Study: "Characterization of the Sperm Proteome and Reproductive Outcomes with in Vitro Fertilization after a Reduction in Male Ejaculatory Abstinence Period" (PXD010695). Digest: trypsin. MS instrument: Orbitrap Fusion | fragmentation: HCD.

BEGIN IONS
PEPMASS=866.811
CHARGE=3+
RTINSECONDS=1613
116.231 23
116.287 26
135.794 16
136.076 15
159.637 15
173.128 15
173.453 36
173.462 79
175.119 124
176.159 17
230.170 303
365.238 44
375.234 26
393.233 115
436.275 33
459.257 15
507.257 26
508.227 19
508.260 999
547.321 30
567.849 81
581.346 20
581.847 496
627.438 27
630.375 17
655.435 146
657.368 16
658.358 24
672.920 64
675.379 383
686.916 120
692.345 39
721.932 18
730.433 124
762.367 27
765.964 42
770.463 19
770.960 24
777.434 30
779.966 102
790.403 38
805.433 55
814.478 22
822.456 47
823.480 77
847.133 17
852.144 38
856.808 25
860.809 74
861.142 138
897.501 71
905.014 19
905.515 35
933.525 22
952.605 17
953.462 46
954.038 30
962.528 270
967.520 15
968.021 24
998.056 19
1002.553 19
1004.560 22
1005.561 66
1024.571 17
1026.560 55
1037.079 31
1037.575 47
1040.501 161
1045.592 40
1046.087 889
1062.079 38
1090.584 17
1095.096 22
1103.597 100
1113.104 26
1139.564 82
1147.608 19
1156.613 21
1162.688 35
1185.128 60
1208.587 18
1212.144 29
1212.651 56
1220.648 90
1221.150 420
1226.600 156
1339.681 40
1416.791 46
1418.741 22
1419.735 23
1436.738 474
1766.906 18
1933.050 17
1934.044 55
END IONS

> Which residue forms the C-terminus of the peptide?
That is arginine (R).

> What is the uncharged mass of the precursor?
2597.411 Da; that is (m/z − 1.00728) times 3.

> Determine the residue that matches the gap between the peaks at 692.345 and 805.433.
They sit 113.088 apart, and that matches leucine or isoleucine (L/I) (residue mass 113.084).

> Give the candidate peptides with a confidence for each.
[+229.1629]-YDPSLK[+229.1629]PLSVSYDQATSLR (high, 99%)

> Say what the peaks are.
136.076,immonium Y
175.119,y1
230.170,tag ion
365.238,a1
375.234,y3
393.233,b1
459.257,y4-17
508.260,b2
547.321,y5
581.847,b6^2
630.375,b7^2
655.435,internal PSLK[+229.1629]
657.368,y6-18
658.358,y6-17
675.379,y6
686.916,b8^2
692.345,b4
730.433,b9^2
770.960,b10-18^2
777.434,a5
779.966,b10^2
790.403,y7
805.433,b5
814.478,b11-18^2
823.480,b11^2
860.809,precursor-18^3
861.142,precursor-17^3
897.501,y14^2
905.014,b12^2
905.515,b12^2 M+1
953.462,y8
954.038,y15^2
962.528,b13^2
1026.560,b14^2
1037.079,y17-18^2
1037.575,y17-17^2
1040.501,y9
1046.087,y17^2
1062.079,b15^2
1095.096,y18-17^2
1103.597,y18^2
1139.564,y10
1147.608,b17-17^2
1162.688,b6
1208.587,y11-18
1212.651,b18^2
1226.600,y11
1339.681,y12
1436.738,y13

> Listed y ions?
y1, y3, y5, y6, y7, y8, y9, y10, y11, y12, y13, y14, y15, y17 and y18.